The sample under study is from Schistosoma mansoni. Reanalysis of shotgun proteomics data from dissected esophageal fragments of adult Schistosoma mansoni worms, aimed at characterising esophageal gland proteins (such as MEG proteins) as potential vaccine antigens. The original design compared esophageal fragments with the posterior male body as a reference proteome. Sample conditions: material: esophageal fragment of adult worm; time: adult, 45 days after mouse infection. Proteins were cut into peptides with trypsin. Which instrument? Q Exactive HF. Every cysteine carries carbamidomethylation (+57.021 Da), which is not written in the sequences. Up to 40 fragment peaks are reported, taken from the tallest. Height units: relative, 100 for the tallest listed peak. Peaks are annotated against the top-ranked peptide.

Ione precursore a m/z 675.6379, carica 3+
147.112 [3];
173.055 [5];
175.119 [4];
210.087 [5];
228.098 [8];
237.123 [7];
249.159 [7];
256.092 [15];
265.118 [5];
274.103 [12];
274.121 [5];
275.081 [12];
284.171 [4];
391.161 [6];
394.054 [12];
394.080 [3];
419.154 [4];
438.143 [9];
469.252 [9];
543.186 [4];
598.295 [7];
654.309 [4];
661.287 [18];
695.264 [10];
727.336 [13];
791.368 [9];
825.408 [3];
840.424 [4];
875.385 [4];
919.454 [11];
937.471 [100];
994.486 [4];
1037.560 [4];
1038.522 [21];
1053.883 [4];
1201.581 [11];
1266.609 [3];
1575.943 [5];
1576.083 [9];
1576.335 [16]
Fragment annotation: 147.112: y(1) +K, 284.171: y(2) +H, 469.252: y(4) +GQ, 598.295: y(5) +E, 727.336: y(6) +E, 840.424: y(7) +L, 937.471: y(8) +P, 1038.522: y(9) +T, 1201.581: y(10) +Y, 173.055: b(2) +DG, 274.103: b(3) +T, 919.454: y(8)-H2O, 256.092: b(3)-H2O, 419.154: b(4)-H2O, 237.123: internal TY-CO, 265.118: internal TY, 274.121: internal IC, 275.081: internal CN, 438.143: internal CNY, 654.309: internal PLEEGQ
Peptide: DGTYICNYTPLEEGQHK (99%)
Theoretical neutral mass: 2023.8946 Da | Precursor error: -1.3 ppm | Intensity explained: 66% | Bonds covered: 11 of 16 | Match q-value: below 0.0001 | Order taken from the database: D1-G2, Y4-N7, G14-Q15